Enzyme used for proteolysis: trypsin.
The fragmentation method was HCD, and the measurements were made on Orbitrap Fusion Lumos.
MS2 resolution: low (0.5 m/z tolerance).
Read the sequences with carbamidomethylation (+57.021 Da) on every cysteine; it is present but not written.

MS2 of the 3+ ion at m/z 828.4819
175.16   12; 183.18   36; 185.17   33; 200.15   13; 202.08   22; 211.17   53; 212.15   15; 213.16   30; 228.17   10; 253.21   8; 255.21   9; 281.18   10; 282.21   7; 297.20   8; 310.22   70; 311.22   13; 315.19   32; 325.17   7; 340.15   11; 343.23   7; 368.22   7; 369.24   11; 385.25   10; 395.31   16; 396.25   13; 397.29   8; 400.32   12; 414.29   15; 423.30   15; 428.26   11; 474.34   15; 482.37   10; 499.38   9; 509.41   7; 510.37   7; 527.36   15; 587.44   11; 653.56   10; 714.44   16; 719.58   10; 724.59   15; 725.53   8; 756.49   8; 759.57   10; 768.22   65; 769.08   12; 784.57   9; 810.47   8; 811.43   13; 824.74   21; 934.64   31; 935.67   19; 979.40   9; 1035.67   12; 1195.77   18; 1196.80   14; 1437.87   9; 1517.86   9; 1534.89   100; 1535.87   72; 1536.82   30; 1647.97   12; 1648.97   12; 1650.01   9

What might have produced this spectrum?
VLSNLPIVLPNQCTPLHLSVLR, 99%

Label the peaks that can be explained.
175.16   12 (y(1)); 183.18   36 (unassigned); 185.17   33 (a(2)); 200.15   13 (unassigned); 202.08   22 (unassigned); 211.17   53 (unassigned); 212.15   15 (unassigned); 213.16   30 (b(2)); 228.17   10 (unassigned); 253.21   8 (unassigned); 255.21   9 (unassigned); 281.18   10 (unassigned); 282.21   7 (unassigned); 297.20   8 (unassigned); 310.22   70 (unassigned); 311.22   13 (unassigned); 315.19   32 (unassigned); 325.17   7 (unassigned); 340.15   11 (unassigned); 343.23   7 (unassigned); 368.22   7 (unassigned); 369.24   11 (y(3)-H2O or b(7)++); 385.25   10 (unassigned); 395.31   16 (unassigned); 396.25   13 (unassigned); 397.29   8 (unassigned); 400.32   12 (unassigned); 414.29   15 (b(4)); 423.30   15 (unassigned); 428.26   11 (unassigned); 474.34   15 (y(4)); 482.37   10 (unassigned); 499.38   9 (a(5)); 509.41   7 (b(5)-H2O); 510.37   7 (unassigned); 527.36   15 (b(5)); 587.44   11 (y(5)); 653.56   10 (unassigned); 714.44   16 (unassigned); 719.58   10 (y(12)++ or b(7)-H2O); 724.59   15 (y(6)); 725.53   8 (y(6) 13C); 756.49   8 (unassigned); 759.57   10 (unassigned); 768.22   65 (y(13)++); 769.08   12 (unassigned); 784.57   9 (unassigned); 810.47   8 (unassigned); 811.43   13 (unassigned); 824.74   21 (y(14)++); 934.64   31 (y(8)); 935.67   19 (y(8) 13C); 979.40   9 (y(17)++); 1035.67   12 (y(9)); 1195.77   18 (y(10)); 1196.80   14 (y(10) 13C); 1437.87   9 (y(12)); 1517.86   9 (y(13)-NH3); 1534.89   100 (y(13)); 1535.87   72 (y(13) 13C); 1536.82   30 (unassigned); 1647.97   12 (y(14)); 1648.97   12 (y(14) 13C); 1650.01   9 (unassigned)